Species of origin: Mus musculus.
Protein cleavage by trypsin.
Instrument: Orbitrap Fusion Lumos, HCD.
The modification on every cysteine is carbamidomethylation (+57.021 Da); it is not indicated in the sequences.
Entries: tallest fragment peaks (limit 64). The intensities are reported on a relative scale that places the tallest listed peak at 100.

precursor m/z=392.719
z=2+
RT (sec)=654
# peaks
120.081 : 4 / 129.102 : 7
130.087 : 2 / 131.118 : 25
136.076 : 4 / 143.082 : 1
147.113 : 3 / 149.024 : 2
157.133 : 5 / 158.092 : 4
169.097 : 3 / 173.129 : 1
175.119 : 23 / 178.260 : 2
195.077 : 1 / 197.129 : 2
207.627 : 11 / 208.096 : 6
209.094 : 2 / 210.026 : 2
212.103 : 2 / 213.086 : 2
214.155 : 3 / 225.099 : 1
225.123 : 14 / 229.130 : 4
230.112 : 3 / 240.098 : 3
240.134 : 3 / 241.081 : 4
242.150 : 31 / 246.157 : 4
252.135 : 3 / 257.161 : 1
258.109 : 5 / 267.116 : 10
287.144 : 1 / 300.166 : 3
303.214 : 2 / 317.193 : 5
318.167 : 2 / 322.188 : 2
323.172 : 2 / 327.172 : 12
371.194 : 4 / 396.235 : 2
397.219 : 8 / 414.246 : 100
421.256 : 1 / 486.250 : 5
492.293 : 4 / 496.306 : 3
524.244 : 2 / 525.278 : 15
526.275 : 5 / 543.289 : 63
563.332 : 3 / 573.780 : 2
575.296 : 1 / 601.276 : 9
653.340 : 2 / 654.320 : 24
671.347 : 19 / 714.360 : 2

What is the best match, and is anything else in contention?
#1 LQEPAAR - 99%

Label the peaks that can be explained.
143.082 internal-AA | 158.092 y1-NH3+ | 169.097 internal-PA | 175.119 y1+ | 207.627 y4++ | 214.155 a2+ | 225.123 b2-NH3+ | 229.130 y2-NH3+ | 230.112 internal-QE-CO | 240.098 internal-QE-H2O | 240.134 internal-PAA | 242.150 b2+ | 246.157 y2+ | 258.109 internal-QE | 300.166 y3-NH3+ | 317.193 y3+ | 327.172 y6-H2O++ | 371.194 b3+ | 396.235 y4-H2O+ | 397.219 y4-NH3+ | 414.246 y4+ | 525.278 y5-H2O+ | 543.289 y5+ | 653.340 y6-H2O+ | 654.320 y6-NH3+ | 671.347 y6+

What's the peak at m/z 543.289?
The peak at m/z 543.289 is y5+: the last 5 residues (EPAAR), charge 1+.